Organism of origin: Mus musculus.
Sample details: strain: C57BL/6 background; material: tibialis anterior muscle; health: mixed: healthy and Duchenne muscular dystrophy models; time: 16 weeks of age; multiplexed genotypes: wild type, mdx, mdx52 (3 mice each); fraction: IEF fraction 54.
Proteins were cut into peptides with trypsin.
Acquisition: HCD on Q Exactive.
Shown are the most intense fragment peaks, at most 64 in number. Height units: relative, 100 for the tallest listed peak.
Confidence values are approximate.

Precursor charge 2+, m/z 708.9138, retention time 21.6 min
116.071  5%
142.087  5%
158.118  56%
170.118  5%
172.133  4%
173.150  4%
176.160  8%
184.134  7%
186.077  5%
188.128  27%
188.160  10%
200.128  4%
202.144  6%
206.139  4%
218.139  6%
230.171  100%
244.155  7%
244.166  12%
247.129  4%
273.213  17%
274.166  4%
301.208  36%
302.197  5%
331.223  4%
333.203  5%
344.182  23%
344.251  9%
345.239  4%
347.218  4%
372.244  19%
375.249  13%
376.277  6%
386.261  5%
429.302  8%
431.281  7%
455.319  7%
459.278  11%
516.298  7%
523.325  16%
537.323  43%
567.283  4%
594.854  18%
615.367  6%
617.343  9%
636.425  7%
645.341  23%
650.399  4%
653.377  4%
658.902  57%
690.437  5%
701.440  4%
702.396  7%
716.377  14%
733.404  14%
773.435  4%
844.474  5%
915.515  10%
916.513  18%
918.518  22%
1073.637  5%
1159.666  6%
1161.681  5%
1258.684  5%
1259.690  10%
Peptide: [+229.1629]-AASGEAK[+100.0160]PK[+229.1629] (prob. 0.85); other (prob. 0.15)
PTMs: a TMT 6/10/11-plex tag on the N-terminus, succinylation on K7 and a TMT 6/10/11-plex tag on K9
Chemical formula: C56[13C]8H107N13[15N]2O20
Error: +7.4 ppm
Bond coverage: 7 of 8
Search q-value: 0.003
Residues the ladder does not order: K7-P8
Identified fragments: y1 (376.277), y3 (701.440), b1 (301.208), b2 (372.244), b3 (459.278), b4 (516.298), b5 (645.341), b6 (716.377), y2-H2O (455.319), a1 (273.213), a2 (344.251), a3 (431.281), a5 (617.343), tag ion (230.171)